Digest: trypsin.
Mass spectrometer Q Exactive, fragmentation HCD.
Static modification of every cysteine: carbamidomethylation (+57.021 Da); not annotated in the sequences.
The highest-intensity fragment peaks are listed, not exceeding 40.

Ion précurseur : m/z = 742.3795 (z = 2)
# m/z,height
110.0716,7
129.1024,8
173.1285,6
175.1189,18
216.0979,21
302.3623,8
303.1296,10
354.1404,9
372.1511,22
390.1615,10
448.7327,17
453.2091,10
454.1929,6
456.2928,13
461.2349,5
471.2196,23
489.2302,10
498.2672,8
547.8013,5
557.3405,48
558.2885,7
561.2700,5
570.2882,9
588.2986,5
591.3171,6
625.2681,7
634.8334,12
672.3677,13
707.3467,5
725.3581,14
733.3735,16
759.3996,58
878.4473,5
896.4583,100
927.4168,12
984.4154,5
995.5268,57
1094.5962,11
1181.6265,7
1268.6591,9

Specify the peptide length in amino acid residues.
It has 14 residues.

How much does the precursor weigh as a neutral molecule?
A neutral mass of 1482.744 Da follows from (m/z − 1.00728) × 2.

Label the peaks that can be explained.
m/z 896.4583: y8
m/z 759.3996: y7
m/z 995.5268: y9
m/z 557.3405: y5
m/z 471.2196: b5-H2O
m/z 372.1511: b4-H2O
m/z 216.0979: b2
m/z 175.1189: y1
m/z 448.7327: y8++
m/z 733.3735: parent-H2O++
m/z 725.3581: b7
m/z 672.3677: y6
m/z 456.2928: y4
m/z 927.4168: b9
m/z 634.8334: y12++
m/z 1094.5962: y10
m/z 303.1296: b3
m/z 489.2302: b5
m/z 390.1615: b4
m/z 570.2882: b6-H2O
m/z 1268.6591: y12
m/z 498.2672: y9++
m/z 110.0716: imm H
m/z 1181.6265: y11
m/z 591.3171: y11++
m/z 547.8013: y10++
m/z 878.4473: y8-H2O
m/z 588.2986: b6
m/z 707.3467: b7-H2O
m/z 461.2349: a5

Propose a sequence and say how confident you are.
{"TNSSVVHSDTPAIR": "very high"}

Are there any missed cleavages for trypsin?
None were missed.

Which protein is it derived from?
Large ribosomal subunit protein uL30 (rpmD, Q5ZYM5), residues 32 to 45.